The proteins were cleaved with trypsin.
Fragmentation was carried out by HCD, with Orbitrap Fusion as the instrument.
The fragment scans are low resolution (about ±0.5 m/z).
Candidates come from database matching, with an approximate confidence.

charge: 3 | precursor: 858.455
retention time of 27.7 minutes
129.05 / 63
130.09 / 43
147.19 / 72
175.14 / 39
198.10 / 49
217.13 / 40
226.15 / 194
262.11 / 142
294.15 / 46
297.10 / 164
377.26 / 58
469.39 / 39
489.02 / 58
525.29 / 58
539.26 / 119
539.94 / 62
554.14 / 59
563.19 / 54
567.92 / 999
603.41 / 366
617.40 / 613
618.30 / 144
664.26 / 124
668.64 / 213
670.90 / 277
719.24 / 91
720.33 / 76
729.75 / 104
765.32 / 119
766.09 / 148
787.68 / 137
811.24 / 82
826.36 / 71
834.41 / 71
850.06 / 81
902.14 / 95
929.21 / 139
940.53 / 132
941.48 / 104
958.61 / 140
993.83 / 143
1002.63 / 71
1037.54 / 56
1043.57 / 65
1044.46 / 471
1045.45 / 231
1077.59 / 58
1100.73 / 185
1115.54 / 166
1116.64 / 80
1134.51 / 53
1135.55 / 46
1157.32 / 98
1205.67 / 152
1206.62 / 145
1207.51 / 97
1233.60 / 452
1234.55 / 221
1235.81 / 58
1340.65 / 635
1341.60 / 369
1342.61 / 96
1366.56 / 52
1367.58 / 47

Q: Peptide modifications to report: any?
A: Modifications to report: none.

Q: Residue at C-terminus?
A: K (lysine).

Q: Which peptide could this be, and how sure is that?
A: IHRQIYEHGVPQAPLAVTGETEK
Probability correct: 0.99
Other possibilities: none

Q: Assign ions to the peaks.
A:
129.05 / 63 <y1-18>
130.09 / 43 <none>
147.19 / 72 <y1>
175.14 / 39 <none>
198.10 / 49 <none>
217.13 / 40 <none>
226.15 / 194 <none>
262.11 / 142 <none>
294.15 / 46 <none>
297.10 / 164 <none>
377.26 / 58 <y3>
469.39 / 39 <none>
489.02 / 58 <none>
525.29 / 58 <none>
539.26 / 119 <b8^2>
539.94 / 62 <none>
554.14 / 59 <none>
563.19 / 54 <y5>
567.92 / 999 <b9^2>
603.41 / 366 <none>
617.40 / 613 <b10^2>
618.30 / 144 <none>
664.26 / 124 <y6>
668.64 / 213 <none>
670.90 / 277 <y13^2>
719.24 / 91 <none>
720.33 / 76 <none>
729.75 / 104 <b12^2>
765.32 / 119 <b13^2>
766.09 / 148 <none>
787.68 / 137 <none>
811.24 / 82 <none>
826.36 / 71 <none>
834.41 / 71 <y8>
850.06 / 81 <none>
902.14 / 95 <none>
929.21 / 139 <none>
940.53 / 132 <b7>
941.48 / 104 <none>
958.61 / 140 <none>
993.83 / 143 <none>
1002.63 / 71 <none>
1037.54 / 56 <none>
1043.57 / 65 <none>
1044.46 / 471 <y10>
1045.45 / 231 <y10+i>
1077.59 / 58 <b8>
1100.73 / 185 <none>
1115.54 / 166 <y11>
1116.64 / 80 <y11+i>
1134.51 / 53 <b9>
1135.55 / 46 <b9+i>
1157.32 / 98 <none>
1205.67 / 152 <none>
1206.62 / 145 <none>
1207.51 / 97 <none>
1233.60 / 452 <b10>
1234.55 / 221 <b10+i>
1235.81 / 58 <none>
1340.65 / 635 <y13>
1341.60 / 369 <y13+i>
1342.61 / 96 <none>
1366.56 / 52 <none>
1367.58 / 47 <none>

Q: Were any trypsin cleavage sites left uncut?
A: 1, C-terminal to R3.

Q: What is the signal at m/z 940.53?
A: For m/z 940.53, the assignment is b7: the first 7 residues (IHRQIYE), charge 1+.

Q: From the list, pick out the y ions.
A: y1, y3, y5, y6, y8, y10, y11 and y13.